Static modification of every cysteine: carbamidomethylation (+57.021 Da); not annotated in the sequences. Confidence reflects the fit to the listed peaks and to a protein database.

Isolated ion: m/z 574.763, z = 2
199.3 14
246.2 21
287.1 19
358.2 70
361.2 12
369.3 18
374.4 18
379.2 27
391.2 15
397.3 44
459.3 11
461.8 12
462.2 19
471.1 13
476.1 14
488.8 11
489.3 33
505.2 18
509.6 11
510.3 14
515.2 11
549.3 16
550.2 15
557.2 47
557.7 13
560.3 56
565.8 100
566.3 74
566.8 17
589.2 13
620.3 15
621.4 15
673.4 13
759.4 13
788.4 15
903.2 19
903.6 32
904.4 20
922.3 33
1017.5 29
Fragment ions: b2 246.2; b3 361.2; y3 374.4; b4-NH3 459.3; b4 476.1; y4 489.3; y5 560.3; precursor-H2O++ 565.8; b5 589.2; y6 673.4; y7 788.4; y8 903.6; y8 13C 904.4; y9 1017.5
What it could be:
  MNDDLADVQK (0.99)
PTMs: none; Molecular formula: C46H77N13O19S; Explained intensity: 39%; Protein match: Uncharacterized protein (AB1Y20_006444, A0AB34J1N8); Protein positions: 137-146; Organism: Prymnesium parvum; Observed mass: 1147.511 Da; Order not shown by the fragments: V8-K10

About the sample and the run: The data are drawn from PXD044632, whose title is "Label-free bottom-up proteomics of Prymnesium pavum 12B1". The sample is from Prymnesium parvum. Conditions of this sample: strain: 12B1; material: lyophilized cell pellet; extract: tryptic peptides (urea/SDS lysate). Enzymatic digestion was performed using trypsin. Instrument: Orbitrap Fusion, CID. Expect fragment mass errors of up to 0.5 m/z.